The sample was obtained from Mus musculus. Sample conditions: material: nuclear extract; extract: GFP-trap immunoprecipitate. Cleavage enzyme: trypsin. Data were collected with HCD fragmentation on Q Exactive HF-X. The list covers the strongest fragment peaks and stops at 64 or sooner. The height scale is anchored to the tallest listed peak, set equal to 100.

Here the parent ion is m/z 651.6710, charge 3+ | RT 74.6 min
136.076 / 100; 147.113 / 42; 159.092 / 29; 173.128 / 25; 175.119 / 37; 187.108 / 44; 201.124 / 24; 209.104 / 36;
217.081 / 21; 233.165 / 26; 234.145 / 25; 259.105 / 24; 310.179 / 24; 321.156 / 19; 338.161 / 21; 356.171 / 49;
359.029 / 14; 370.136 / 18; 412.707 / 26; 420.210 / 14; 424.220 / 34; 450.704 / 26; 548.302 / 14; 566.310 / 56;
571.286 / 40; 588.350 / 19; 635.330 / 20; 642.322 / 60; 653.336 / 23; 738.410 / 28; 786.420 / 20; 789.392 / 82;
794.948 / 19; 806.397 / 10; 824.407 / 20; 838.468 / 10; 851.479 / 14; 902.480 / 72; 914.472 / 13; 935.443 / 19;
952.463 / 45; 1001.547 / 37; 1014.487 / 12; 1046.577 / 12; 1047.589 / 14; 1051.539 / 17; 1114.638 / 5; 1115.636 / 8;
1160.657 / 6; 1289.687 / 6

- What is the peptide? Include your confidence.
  {"HAFPLSNGQVLFAFNYK": 0.99}

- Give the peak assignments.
  136.076: immonium Y
147.113: y1
173.128: internal LS-CO
201.124: internal LS
209.104: b2
259.105: internal SNG
310.179: y2
338.161: b3-H2O
356.171: b3
412.707: b8 2+
424.220: y3
548.302: b5-H2O
566.310: b5
571.286: y4
635.330: b6-H2O
642.322: y5
653.336: b6
789.392: y6
806.397: b8-H2O
824.407: b8
902.480: y7
935.443: b9-NH3
952.463: b9
1001.547: y8
1051.539: b10